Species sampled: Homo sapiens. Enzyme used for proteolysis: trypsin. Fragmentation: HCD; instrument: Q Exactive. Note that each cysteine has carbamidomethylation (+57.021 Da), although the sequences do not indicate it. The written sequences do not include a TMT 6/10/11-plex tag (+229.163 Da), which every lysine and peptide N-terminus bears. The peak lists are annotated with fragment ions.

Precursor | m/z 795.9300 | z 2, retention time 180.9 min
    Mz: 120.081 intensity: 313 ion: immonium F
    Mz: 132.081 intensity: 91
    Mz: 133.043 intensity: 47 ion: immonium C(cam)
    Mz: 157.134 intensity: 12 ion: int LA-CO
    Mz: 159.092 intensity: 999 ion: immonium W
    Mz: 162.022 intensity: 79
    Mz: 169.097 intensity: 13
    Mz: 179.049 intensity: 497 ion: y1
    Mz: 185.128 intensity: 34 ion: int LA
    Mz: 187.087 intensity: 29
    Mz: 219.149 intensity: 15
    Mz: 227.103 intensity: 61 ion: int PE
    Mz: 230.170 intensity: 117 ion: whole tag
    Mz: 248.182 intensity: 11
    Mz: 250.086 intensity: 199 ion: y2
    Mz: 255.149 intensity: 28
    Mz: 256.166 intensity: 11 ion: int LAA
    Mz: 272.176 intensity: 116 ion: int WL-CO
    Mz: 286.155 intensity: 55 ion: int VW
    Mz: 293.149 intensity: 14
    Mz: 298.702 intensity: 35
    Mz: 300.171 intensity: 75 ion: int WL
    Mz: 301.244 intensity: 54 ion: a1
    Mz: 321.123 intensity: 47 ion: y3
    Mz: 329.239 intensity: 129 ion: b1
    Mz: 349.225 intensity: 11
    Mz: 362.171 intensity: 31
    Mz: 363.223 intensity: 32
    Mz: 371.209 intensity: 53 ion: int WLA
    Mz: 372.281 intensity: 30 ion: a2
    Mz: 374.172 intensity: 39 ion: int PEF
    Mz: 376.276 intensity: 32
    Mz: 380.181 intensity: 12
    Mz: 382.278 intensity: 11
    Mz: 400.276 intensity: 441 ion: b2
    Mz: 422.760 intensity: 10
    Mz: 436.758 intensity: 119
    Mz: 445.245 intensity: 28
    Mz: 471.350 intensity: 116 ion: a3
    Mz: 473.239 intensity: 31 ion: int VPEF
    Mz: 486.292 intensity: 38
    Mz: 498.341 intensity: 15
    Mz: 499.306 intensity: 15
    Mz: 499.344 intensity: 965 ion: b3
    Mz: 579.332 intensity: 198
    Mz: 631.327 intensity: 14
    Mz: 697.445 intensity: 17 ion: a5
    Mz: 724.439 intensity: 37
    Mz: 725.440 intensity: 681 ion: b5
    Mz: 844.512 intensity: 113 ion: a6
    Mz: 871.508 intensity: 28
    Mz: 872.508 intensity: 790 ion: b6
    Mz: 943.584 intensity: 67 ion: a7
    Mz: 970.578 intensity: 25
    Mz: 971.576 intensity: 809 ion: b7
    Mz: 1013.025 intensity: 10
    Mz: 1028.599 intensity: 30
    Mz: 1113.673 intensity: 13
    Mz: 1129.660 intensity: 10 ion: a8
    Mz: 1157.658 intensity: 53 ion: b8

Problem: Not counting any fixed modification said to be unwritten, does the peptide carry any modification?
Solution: Modifications to report: none.

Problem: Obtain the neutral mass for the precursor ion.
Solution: 1589.845 Da; that is (m/z − 1.00728) times 2.

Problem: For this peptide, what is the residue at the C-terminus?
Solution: Cysteine (C)

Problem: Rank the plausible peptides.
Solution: VAVPEFVWLAAC
Est. probability: 0.99

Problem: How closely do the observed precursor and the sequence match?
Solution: Taking 795.9312 as the calculated m/z, the error equals -1.5 ppm.